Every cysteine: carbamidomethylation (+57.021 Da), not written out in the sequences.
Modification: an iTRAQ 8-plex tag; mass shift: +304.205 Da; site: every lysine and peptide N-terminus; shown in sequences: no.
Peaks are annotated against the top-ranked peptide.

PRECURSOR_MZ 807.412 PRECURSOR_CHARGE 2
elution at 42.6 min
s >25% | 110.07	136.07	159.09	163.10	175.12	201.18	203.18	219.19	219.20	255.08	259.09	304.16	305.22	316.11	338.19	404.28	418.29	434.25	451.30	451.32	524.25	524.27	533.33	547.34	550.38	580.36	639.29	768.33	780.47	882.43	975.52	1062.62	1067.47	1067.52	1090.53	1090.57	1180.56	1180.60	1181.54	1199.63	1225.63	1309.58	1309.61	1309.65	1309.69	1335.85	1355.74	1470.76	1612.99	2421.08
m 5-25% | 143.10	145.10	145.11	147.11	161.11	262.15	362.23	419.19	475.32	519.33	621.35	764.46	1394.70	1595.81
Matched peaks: 434.25 b1 | 175.12 y1 | 524.27 y3 | 136.07 Y immonium | 547.34 b2 | 1090.57 b7 | 159.09 W immonium | 1067.47 y8 | 639.29 y4 | 975.52 b6 | 768.33 y5 | 1180.56 y9 | 519.33 a2
ID: EIGELEDYWR (very high)
Modified residues: only the fixed ones
Formula: C66[13C]7H108N17[15N]O23
Calculated monoisotopic mass: 1612.8040 Da
Intensity explained: 25%
Order taken from the database: G3-L5, Y8-W9

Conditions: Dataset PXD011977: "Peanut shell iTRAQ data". The material is from Arachis hypogaea. The sample: run type: fraction series; material: shell; extract: high-pH reversed-phase peptide fraction; itraq channels: mixed treatment conditions. For digestion, trypsin was used. Acquired on TripleTOF 5600.